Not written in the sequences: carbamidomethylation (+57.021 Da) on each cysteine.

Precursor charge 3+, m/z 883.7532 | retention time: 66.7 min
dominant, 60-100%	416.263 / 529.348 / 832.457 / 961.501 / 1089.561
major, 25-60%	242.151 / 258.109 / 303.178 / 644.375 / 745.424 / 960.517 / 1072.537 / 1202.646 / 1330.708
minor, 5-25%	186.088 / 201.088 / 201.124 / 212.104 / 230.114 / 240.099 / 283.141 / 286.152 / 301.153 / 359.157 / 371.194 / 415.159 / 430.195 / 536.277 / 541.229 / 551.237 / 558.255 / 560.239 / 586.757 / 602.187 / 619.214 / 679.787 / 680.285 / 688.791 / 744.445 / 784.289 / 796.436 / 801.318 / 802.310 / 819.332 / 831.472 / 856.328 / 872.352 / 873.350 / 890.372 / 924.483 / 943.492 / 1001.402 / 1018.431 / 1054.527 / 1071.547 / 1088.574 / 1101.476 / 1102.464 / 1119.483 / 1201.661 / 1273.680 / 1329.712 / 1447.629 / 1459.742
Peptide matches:
#1 NANDGM[Oxidation]SLAQTAEGALQESTN[Deamidated]ILQR 0.99
Molecular formula: C106H177N33O44S; Theoretical neutral mass: 2648.2348 Da; Error: +1.1 ppm; Intensity explained: 84%; Protein: Flagellin (fliC, Q884Y7); Position in protein: 67-91; Observed mass: 2648.238 Da
Peak assignments:
ion	m/z
y2	303.178
y3	416.263
y4	529.348
y5	644.375
y6	745.424
y7	832.457
y8	961.501
y9	1089.561
y10	1202.646
y11	1273.680
y12	1330.708
y13	1459.742
b2	186.088
b4	415.159
b6	619.214
b8	819.332
b9	890.372
b10	1018.431
b11	1119.483
b15	1447.629
y2-17	286.152
y8-18	943.492
y9-18	1071.547
y9-17	1072.537
y9-18(2+)	536.277
b6-17	602.187
b8-18	801.318
b8-17	802.310
b9-18	872.352
b9-17	873.350
b10-17	1001.402
b11-18	1101.476
b11-17	1102.464
int. AE	201.088
int. SL	201.124
int. QT-18	212.104
int. QT	230.114
int. QE-18	240.099
int. LQ	242.151
int. QE	258.109
int. AQT-18	283.141
int. AQT	301.153
int. TAEG	359.157
int. LQE	371.194
int. QTAE	430.195

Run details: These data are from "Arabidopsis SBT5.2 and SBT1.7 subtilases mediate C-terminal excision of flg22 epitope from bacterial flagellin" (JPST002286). The sample: organism: Arabidopsis thaliana; strain: Columbia; material: submerged culture medium; genotype: wild type; medium: B5 liquid medium with 1% sucrose; extract: Lys-C/trypsin digest. For digestion, trypsin was used. Acquisition details: instrument Q Exactive, fragmentation HCD.